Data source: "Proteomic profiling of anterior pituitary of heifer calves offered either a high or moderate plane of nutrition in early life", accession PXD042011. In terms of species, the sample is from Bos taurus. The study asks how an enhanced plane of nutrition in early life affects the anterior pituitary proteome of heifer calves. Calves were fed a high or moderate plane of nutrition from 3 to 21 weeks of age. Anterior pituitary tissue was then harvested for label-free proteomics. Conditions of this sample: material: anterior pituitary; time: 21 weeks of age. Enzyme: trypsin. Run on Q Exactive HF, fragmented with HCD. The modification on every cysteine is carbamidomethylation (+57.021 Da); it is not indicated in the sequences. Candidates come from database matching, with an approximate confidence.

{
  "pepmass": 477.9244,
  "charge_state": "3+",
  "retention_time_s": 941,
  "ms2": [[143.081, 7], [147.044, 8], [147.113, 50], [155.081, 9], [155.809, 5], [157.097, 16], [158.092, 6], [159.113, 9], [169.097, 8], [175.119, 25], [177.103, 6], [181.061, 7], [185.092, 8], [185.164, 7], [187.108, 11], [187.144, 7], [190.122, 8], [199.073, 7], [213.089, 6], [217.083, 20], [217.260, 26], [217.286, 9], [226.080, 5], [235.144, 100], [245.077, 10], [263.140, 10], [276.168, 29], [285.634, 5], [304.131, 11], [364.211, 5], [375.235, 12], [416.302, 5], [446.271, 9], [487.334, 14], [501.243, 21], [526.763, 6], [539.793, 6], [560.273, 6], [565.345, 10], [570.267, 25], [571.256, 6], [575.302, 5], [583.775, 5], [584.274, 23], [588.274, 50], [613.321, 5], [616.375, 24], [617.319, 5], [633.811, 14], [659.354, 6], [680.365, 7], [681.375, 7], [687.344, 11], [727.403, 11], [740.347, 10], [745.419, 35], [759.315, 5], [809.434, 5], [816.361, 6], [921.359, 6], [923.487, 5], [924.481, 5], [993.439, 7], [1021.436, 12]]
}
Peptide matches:
  RESQSVEEALRK	secure, 99%
PTMs: none; Chemical formula: C58H102N20O22; Calculated monoisotopic mass: 1430.7478 Da; Precursor error: +2.5 ppm; Cleavages seen: 7 of 11; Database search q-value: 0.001; Source protein: GMP synthase [glutamine-hydrolyzing] (GMPS, A0A3Q1LUN6); Location: 299-310; Observed mass: 1430.751 Da
Matched peaks: 147.113 [y1], 285.634 [b5-H2O^2], 364.211 [y6-H2O^2], 416.302 [y3], 487.334 [y4], 501.243 [b4], 570.267 [b5-H2O], 588.274 [b5], 616.375 [y5], 687.344 [b6], 727.403 [y6-H2O], 745.419 [y6]